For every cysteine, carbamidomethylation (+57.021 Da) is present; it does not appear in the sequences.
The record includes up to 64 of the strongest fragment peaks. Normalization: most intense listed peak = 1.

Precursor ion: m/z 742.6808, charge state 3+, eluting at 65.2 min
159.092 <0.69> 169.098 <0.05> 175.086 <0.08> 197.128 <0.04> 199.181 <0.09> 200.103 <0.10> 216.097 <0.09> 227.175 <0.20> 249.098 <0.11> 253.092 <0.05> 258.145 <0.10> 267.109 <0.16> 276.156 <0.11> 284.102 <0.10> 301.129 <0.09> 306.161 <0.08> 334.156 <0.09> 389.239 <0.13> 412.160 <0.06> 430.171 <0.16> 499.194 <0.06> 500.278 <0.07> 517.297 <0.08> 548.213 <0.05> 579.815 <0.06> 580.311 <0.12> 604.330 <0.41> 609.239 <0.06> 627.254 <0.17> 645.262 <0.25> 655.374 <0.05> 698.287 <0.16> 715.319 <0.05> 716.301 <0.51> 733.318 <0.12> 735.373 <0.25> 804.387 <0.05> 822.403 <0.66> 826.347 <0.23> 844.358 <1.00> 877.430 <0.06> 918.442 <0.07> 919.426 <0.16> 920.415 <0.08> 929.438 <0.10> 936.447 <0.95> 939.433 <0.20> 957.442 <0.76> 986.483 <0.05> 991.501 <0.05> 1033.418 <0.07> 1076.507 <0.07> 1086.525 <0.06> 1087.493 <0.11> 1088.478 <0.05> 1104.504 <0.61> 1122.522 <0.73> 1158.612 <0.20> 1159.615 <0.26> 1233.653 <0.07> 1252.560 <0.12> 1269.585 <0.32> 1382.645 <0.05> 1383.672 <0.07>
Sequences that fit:
1. EHYSQAQLFWNSMSQIEK (0.99)
Modifications: none; Precursor mass error: -0.3 ppm; Share of listed intensity explained: 80%; Bonds covered: 14 of 17; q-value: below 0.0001; From protein: Catalase (SMACR_04557, A0A8S8ZIV8); Protein's organism: Sordaria macrospora; Residues whose order the peaks leave open: E1-H2, S4-Q5, E17-K18
Peak assignments: 159.092 -> Imm-W | 200.103 -> int. QA | 216.097 -> int. SQ | 249.098 -> b2-H2O | 258.145 -> y2-H2O | 267.109 -> b2 | 276.156 -> y2 | 301.129 -> int. HY | 306.161 -> int. FW-CO | 334.156 -> int. FW | 389.239 -> y3 | 412.160 -> b3-H2O | 430.171 -> b3 | 499.194 -> b4-H2O | 517.297 -> y4 | 604.330 -> y5 | 627.254 -> b5-H2O | 645.262 -> b5 | 698.287 -> b6-H2O | 716.301 -> b6 | 735.373 -> y6 | 804.387 -> y7-H2O | 822.403 -> y7 | 826.347 -> b7-H2O | 844.358 -> b7 | 918.442 -> y8-H2O | 919.426 -> y8-NH3 | 936.447 -> y8 | 939.433 -> b8-H2O | 957.442 -> b8 | 1087.493 -> b9-NH3 | 1104.504 -> b9 | 1122.522 -> y9 | 1252.560 -> y10-NH3 | 1269.585 -> y10

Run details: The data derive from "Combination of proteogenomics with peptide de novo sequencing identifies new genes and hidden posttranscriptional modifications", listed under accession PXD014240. Source organism: Sordaria macrospora. Recorded for this sample: strain: R19027 (wild type); genotype: wild type; genome: PRJNA391581; material: mycelium; time: 7 days; medium: BMM liquid medium; method: trypsin digestion, pH 8. Digestion protease: trypsin.